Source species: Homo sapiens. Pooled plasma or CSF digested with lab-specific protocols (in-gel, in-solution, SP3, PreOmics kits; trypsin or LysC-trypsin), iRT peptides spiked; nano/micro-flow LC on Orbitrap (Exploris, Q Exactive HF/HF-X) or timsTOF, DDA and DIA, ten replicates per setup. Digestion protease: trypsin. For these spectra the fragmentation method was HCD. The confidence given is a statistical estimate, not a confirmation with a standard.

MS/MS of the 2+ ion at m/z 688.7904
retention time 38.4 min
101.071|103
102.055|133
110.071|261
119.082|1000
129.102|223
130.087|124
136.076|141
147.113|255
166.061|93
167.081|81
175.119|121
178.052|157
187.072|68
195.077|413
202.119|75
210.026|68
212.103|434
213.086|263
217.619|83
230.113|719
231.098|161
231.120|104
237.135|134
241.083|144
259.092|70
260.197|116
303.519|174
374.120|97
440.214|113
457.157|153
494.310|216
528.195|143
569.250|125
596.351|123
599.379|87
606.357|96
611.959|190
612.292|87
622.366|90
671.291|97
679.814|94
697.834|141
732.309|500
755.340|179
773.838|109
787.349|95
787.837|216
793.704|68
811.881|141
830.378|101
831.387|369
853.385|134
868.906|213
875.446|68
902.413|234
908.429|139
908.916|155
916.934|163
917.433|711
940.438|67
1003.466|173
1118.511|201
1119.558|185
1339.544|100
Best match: [+27.9949]-TEDTAVYYC[+57.0215]AR 0.85; or something else 0.15
Modified residues: formylation on the N-terminus and carbamidomethylation on C9
Mass error: -3.8 ppm
Cleavages seen: 7 of 10
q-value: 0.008
Neutral mass: 1375.566 Da
Order not fixed by the main ion series: T1-E2, Y8-A10
Fragment ions:
a1: 102.055
imm. Y: 136.076
y1: 175.119
a2: 231.098
b2-H2O: 241.083
b2: 259.092
b3: 374.120
b4-H2O: 457.157
b5-H2O: 528.195
y4: 569.250
y5: 732.309
y6: 831.387
y7: 902.413
y8: 1003.466